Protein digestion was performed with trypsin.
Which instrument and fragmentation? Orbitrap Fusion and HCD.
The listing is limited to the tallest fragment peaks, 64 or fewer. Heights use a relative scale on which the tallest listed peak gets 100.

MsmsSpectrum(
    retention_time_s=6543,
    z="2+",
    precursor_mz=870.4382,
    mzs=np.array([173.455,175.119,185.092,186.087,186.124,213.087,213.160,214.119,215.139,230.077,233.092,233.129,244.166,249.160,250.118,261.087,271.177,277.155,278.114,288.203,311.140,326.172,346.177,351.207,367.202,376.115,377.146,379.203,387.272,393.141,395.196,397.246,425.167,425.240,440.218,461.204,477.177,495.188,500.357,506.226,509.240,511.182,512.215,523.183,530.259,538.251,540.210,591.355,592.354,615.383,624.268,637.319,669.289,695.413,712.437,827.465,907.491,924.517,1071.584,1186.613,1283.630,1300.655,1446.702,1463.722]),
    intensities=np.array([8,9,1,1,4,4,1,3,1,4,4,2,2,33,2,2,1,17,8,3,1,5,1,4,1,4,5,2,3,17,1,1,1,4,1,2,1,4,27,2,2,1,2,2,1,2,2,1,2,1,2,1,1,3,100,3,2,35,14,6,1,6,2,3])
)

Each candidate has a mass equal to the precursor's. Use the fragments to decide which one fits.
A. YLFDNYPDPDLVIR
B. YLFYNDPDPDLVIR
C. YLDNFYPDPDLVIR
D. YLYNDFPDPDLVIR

D, that is, YLYNDFPDPDLVIR.

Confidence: 0.99
Matched peaks: 175.119 = y1; 288.203 = y2; 387.272 = y3; 500.357 = y4; 615.383 = y5; 712.437 = y6; 827.465 = y7; 924.517 = y8; 1071.584 = y9; 1186.613 = y10; 1300.655 = y11; 1463.722 = y12; 277.155 = b2; 440.218 = b3; 669.289 = b5; 271.177 = y2-NH3; 695.413 = y6-NH3; 907.491 = y8-NH3; 1283.630 = y11-NH3; 1446.702 = y12-NH3; 249.160 = a2; 185.092 = internal PD-CO; 213.087 = internal PD; 213.160 = internal LV; 230.077 = internal ND; 250.118 = internal YN-CO; 278.114 = internal YN; 326.172 = internal PDL; 377.146 = internal NDF; 393.141 = internal YND; 425.167 = internal PDPD; 425.240 = internal PDLV; 506.226 = internal LYND; 538.251 = internal PDPDL; 540.210 = internal YNDF; 637.319 = internal PDPDLV